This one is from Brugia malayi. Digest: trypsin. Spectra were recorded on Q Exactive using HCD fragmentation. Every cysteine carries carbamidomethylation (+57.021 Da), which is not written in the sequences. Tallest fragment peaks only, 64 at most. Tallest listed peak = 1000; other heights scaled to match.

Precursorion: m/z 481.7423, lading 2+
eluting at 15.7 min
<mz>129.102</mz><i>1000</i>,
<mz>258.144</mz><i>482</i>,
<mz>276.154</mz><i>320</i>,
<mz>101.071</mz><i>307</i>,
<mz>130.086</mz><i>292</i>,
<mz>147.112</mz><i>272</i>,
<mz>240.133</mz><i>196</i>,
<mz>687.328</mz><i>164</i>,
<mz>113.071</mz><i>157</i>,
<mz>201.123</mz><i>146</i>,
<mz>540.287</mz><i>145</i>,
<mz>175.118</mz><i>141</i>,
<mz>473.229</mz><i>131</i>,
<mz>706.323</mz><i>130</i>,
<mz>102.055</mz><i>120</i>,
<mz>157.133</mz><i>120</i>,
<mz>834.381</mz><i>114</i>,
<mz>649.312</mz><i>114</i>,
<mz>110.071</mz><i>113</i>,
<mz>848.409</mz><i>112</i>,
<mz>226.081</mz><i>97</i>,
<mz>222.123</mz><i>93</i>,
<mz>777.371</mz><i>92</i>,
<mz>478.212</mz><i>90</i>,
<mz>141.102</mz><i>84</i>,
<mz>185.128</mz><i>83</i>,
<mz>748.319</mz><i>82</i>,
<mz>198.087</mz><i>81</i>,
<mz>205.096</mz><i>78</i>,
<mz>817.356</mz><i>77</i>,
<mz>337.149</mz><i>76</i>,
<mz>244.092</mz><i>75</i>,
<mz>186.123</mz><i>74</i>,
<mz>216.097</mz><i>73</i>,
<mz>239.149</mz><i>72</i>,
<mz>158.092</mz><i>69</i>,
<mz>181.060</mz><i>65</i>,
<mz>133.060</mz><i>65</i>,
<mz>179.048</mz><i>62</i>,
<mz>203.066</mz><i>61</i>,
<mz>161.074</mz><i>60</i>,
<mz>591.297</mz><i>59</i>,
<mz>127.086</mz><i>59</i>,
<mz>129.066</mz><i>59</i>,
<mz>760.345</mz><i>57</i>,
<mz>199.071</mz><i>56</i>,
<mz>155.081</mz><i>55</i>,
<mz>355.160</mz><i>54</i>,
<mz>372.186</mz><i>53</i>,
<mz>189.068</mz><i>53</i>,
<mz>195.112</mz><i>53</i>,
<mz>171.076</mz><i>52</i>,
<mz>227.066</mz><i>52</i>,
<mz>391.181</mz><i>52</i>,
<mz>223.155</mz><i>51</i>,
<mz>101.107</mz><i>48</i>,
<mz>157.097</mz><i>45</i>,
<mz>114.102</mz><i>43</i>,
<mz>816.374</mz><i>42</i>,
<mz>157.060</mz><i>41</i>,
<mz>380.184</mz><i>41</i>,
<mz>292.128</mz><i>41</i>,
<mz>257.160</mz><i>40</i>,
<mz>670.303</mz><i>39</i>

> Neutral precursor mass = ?
Evaluating 2 × (m/z − 1.00728) gives 961.470 Da.

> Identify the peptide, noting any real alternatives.
KQDISDEK
Confidence: 0.99

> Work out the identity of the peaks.
129.102 is y1-18; 258.144 is y2-18; 276.154 is y2; 101.071 is immonium Q; 130.086 is y1-17; 147.112 is y1; 240.133 is b2-17; 687.328 is b6; 473.229 is parent-17^2+; 706.323 is y6; 102.055 is immonium E; 834.381 is y7; 478.212 is y4; 817.356 is y7-17; 239.149 is b2-18; 591.297 is y5; 355.160 is b3-17; 372.186 is b3; 391.181 is y3; 101.107 is a1; 816.374 is b7; 257.160 is b2; 670.303 is b6-17